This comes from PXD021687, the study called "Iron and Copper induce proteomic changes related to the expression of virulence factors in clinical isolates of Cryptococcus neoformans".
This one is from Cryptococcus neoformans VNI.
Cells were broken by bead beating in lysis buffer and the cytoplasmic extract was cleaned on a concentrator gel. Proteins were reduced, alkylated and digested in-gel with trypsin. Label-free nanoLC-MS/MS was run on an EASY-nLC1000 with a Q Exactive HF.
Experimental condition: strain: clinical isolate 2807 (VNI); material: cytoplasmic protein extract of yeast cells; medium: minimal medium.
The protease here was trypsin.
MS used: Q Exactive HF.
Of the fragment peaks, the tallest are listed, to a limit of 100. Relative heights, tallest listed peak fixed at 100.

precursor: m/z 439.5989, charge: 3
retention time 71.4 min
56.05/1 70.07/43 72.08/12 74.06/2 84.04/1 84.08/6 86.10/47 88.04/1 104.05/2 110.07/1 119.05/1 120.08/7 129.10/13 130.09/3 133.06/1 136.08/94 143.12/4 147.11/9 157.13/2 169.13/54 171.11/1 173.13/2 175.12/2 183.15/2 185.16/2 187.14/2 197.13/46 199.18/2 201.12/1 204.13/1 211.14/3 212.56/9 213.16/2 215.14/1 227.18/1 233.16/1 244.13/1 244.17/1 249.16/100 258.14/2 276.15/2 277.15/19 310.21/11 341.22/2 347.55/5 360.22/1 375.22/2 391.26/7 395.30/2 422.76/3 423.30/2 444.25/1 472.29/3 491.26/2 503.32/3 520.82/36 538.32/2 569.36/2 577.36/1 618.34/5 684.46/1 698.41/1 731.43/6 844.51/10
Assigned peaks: y1 +K = 147.11, y1^2 = 74.06, y2 +E = 276.15, y3 +V = 375.22, y4 +K = 503.32, y5 +D = 618.34, y6 +I = 731.43, y7 +L = 844.51, y7^2 = 422.76, y8^2 +V = 472.29, y9^2 +P = 520.82, y9^3 = 347.55, y10^2 +L = 577.36, b2 +YL = 277.15, y1-H2O = 129.10, y1-NH3 = 130.09, y2-H2O = 258.14, a2 = 249.16, internal-PV-CO = 169.13, internal-LP-CO = 183.15, internal-VL-CO = 185.16, internal-PV = 197.13, internal-LI-CO = 199.18, internal-LP = 211.14, internal-VL = 213.16, internal-LI = 227.18, internal-DK = 244.13, internal-LPV = 310.21, internal-LPVL = 423.30, internal-PVLID = 538.32, imm(P) = 70.07, imm(V) = 72.08, imm(E-H2O) = 84.04, imm(K-NH3) = 84.08, imm(L/I) = 86.10, imm(D) = 88.04, imm(Y) = 136.08
Best hit: YLPVLIDKVEK [99%]
Calculated monoisotopic mass: 1315.7751 Da
Explained intensity: 90%
Backbone bonds with an ion: 10 of 10
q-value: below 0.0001
Protein match: assimilatory sulfite reductase (NADPH) (CNAG_05070, J9VNZ3)
Species: Cryptococcus neoformans
Residues the ladder does not order: none